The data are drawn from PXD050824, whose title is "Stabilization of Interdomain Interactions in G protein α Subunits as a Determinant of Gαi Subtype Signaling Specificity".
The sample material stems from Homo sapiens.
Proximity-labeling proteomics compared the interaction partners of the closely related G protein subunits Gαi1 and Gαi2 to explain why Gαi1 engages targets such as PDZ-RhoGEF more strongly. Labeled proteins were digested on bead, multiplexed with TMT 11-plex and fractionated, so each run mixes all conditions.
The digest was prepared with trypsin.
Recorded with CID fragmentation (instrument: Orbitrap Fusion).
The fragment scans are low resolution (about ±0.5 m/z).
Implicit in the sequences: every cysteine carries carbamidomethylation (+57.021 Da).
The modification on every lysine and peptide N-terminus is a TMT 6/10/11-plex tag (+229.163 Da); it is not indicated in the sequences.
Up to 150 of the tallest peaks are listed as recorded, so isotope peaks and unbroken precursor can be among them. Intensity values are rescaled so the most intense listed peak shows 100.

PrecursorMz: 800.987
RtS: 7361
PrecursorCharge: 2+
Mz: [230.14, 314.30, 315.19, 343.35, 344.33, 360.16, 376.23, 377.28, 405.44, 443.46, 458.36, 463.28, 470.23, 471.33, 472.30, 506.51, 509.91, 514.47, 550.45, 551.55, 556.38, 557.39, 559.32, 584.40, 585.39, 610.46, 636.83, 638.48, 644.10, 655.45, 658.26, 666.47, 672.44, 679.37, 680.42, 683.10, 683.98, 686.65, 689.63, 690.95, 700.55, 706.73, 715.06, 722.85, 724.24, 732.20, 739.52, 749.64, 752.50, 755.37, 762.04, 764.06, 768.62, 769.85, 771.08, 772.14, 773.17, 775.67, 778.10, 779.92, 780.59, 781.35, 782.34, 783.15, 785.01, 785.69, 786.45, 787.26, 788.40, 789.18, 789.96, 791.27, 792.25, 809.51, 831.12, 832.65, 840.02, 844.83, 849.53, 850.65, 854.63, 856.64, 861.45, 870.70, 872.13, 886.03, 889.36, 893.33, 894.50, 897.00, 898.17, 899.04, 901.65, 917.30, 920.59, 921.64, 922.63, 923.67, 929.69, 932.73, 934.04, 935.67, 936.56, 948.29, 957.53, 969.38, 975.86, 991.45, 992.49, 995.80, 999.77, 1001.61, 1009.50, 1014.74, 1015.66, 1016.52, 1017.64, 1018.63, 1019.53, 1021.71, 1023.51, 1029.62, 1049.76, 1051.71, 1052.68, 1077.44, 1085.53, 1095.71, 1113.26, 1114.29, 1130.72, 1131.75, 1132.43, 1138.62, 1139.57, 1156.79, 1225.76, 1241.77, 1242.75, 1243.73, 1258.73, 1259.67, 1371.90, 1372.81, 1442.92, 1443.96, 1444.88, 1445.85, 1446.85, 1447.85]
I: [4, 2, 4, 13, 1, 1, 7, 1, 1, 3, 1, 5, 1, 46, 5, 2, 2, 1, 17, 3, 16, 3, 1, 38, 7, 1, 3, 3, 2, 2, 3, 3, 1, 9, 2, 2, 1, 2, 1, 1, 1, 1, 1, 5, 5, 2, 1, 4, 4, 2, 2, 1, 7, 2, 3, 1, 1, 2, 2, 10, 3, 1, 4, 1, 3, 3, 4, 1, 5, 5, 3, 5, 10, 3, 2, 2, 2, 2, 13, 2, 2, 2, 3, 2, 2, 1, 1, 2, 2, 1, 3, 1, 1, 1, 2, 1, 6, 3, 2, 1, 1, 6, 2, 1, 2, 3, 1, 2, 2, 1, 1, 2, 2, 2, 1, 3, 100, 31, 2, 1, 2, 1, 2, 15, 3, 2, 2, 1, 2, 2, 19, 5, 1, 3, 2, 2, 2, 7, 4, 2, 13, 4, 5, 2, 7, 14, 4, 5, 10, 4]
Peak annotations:
b1+	343.35
y1+	376.23
y1+ M+1	377.28
y2+	463.28
b2+	471.33
b2+ M+1	472.30
y3+	550.45
y3+ M+1	551.55
a3+	556.38
b3+	584.40
b3+ M+1	585.39
y4+	679.37
y4+ M+1	680.42
b5+	752.50
precursor-H2O++	792.25
b6+	809.51
y6+	849.53
y6+ M+1	850.65
y7+	920.59
y7+ M+1	921.64
b7+	922.63
b7+ M+1	923.67
y8+	1017.64
y8+ M+1	1018.63
b8+	1051.71
b8+ M+1	1052.68
y9+	1130.72
y9+ M+1	1131.75
b9+	1138.62
b9+ M+1	1139.57
b10+	1225.76
y10-NH3+	1241.77
y10-NH3+ M+1	1242.75
y10+	1258.73
y10+ M+1	1259.67
ID: LQLPAGLESSK
Conf.: 0.99
Formula: C66[13C]8H127N15[15N]2O21
Bond coverage: 10 of 10
Organism: Homo sapiens
Observed mass: 1599.959 Da